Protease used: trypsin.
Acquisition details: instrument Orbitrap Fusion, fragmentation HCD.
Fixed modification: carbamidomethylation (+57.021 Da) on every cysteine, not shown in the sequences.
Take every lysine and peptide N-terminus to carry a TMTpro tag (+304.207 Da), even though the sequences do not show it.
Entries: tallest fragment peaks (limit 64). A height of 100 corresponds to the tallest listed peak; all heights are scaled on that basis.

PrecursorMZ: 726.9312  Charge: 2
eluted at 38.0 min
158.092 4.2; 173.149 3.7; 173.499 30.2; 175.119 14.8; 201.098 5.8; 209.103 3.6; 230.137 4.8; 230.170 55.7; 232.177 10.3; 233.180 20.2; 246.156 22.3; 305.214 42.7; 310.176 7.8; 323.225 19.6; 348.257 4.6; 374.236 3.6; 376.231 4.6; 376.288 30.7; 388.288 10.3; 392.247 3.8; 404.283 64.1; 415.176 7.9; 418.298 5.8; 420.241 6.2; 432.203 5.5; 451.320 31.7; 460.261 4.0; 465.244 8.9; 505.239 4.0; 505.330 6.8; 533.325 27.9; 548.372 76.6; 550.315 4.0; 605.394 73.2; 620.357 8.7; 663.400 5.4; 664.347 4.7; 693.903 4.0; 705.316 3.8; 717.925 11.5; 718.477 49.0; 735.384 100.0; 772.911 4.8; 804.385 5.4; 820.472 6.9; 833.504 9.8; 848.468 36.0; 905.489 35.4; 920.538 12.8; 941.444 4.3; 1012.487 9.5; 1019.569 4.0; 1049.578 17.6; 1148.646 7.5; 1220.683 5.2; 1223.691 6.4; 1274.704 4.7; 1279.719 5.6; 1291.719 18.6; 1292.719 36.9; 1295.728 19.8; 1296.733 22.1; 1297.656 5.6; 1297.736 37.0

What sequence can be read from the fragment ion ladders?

Taking the precursor at m/z 726.9312 with its charge of 2+, we get a neutral mass of 1451.848 Da.

y series read C-terminus first; origin at water plus a proton (19.018):
y1 451.320: +432.302 = K(+304.21)
y2 548.372: +97.052 = P
y3 605.394: +57.022 = G
y4 718.477: +113.083 = L/I
y5 833.504: +115.027 = D
y6 920.538: +87.034 = S
y7 1049.578: +129.040 = E
Whole peptide (MH+) minus the last y ion: 403.28 = V with the terminal +304.21

The b ladder begins at 1.007 (a proton) and is read from the N-terminus:
b1 404.283: +403.276 = V with the terminal +304.21
b2 533.325: +129.042 = E
b3 620.357: +87.032 = S
b4 735.384: +115.027 = D
b5 848.468: +113.084 = L/I
b6 905.489: +57.021 = G
Last b ion to whole peptide (MH+, less water): 529.36 = a gap, perhaps K(+304.21) + P

Assigned peptide VESDLGPK, theoretical mass 1451.848 Da. The mass differences alone cannot distinguish L from I.

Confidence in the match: secure
Ions assigned:
305.21: cleaved tag
376.29: a1
404.28: b1
451.32: y1
505.33: a2
533.33: b2
548.37: y2
605.39: y3
620.36: b3
717.93: precursor-H2O^2
718.48: y4
735.38: b4
820.47: a5
833.50: y5
848.47: b5
905.49: b6
920.54: y6
1049.58: y7